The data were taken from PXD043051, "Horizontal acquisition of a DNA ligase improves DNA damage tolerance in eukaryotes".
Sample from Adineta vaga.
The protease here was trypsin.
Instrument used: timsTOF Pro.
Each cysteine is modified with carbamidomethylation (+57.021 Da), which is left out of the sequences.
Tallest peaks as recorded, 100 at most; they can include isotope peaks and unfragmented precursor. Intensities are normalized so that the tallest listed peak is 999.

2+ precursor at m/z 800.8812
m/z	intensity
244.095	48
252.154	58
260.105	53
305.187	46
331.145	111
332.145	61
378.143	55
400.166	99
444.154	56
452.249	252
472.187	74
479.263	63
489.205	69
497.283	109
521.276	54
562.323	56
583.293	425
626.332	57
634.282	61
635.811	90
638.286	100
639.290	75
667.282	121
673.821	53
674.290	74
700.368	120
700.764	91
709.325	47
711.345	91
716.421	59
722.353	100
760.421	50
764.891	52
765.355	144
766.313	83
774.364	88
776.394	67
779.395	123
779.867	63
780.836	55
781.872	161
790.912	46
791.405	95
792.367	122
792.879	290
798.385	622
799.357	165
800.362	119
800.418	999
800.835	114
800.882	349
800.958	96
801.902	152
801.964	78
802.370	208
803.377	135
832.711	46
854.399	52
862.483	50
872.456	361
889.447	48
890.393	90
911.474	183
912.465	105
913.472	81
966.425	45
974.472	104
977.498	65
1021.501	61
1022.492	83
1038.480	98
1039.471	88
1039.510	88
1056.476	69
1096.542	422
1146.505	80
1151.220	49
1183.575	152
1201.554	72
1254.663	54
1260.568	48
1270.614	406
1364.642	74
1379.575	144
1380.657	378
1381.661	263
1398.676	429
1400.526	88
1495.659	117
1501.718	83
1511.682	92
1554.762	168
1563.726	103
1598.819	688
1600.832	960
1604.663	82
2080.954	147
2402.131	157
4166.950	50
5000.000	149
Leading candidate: AMQSSGQISQMFTGK, 99%
Elemental formula: C66H109N19O23S2
Monoisotopic mass: 1599.7385 Da
Explained intensity: 35%
Bonds covered: 12 of 14
Neutral mass: 1599.748 Da
Order taken from the database: T13-K15
Ions assigned: y_3 at 305.187, b_3 at 331.145, b_4-H2O at 400.166, y_4 at 452.249, y_5 at 583.293, y_12 2+ at 635.811, y_6 at 711.345, y_14 2+ at 765.355, prec-NH3 2+ at 792.367, y_7 at 798.385, prec 2+ at 800.882, b_9 at 890.393, y_8 at 911.474, y_9-H2O at 1021.501, y_9-NH3 at 1022.492, y_9 at 1039.510, y_10 at 1096.542, y_11 at 1183.575, y_12 at 1270.614, y_13-H2O at 1380.657, y_13-H2O isotope at 1381.661, y_13 at 1398.676, y_14-H2O at 1511.682